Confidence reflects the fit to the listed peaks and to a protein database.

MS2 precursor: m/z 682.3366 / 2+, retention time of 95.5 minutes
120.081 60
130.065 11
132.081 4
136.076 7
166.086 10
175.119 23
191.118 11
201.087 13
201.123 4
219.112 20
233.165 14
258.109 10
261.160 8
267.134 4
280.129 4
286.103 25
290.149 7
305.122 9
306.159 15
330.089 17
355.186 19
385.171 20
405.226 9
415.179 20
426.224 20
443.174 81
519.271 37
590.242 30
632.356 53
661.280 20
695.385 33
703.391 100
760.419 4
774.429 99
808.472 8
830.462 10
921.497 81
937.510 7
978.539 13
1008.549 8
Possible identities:
1. C(pyrocam)WIFAALNVMR | likely, 75%
2. something unlisted | long shot, 25%
Peak labels: 120.08: Imm-F, 175.12: y1, 191.12: int FA-CO, 219.11: int FA, 233.17: int IF-CO, 261.16: int IF, 290.15: int FAA, 306.16: y2, 330.09: b2, 405.23: y3, 415.18: a3, 443.17: b3, 519.27: y4, 590.24: b4, 632.36: y5, 661.28: b5, 703.39: y6, 774.43: y7, 921.50: y8

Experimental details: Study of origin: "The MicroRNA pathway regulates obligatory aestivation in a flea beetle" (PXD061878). Organism of origin: Psylliodes chrysocephalus. The study asks whether the microRNA pathway regulates obligatory summer dormancy (aestivation) in the cabbage stem flea beetle. Female adults fed dsRNA against Dicer-1 and Drosha, or control dsRNA against GFP, were sampled before aestivation (5 days) and during aestivation (15 days), with controls also at 30 days. Whole-body proteomes were compared by label-free quantification. Sample details: material: whole body, adult females (pool of 4). Enzymatic digestion was performed using trypsin. Instrument used: Q Exactive. Fragmentation used: HCD.